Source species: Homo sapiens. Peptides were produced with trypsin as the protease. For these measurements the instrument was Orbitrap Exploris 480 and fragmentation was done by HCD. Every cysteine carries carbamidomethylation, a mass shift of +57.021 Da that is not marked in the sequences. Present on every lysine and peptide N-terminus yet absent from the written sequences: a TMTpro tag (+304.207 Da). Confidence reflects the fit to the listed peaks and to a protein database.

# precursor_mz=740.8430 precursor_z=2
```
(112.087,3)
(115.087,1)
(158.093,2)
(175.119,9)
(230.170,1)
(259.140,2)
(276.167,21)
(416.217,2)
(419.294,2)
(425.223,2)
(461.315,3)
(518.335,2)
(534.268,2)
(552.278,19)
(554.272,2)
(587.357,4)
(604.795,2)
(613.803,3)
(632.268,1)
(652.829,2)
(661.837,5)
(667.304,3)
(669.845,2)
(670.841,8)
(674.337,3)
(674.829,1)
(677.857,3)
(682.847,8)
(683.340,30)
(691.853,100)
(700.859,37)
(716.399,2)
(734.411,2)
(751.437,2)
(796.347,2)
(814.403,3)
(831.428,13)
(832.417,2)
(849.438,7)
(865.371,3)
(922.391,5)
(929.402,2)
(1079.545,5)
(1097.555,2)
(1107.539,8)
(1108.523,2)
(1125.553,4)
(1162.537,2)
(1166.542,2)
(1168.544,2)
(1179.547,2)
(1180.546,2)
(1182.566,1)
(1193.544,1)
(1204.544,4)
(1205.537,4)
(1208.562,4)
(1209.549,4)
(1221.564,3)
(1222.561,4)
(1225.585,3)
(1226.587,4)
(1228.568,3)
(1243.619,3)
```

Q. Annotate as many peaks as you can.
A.
691.853 precursor-H3PO4²⁺
276.167 y2
552.278 y4
831.428 b5-H3PO4
175.119 y1
1107.539 b7-H3PO4
922.391 y8-H3PO4
587.357 b3-H3PO4
112.087 imm(R-NH3)
667.304 y5
461.315 b1
865.371 y7-H3PO4
796.347 y6
554.272 b7-H3PO4²⁺
716.399 b4-H3PO4
604.795 b8-H3PO4²⁺
534.268 y4-H2O
158.093 y1-NH3
259.140 y2-NH3
929.402 b5
416.217 b5-H3PO4²⁺
518.335 b2

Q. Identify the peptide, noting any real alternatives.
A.
1) RGS(ph)EDFETR [99%]

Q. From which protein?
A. BCLAF1 and THRAP3 family member 3 (BCLAF3, A2AJT9), residues 190 to 198.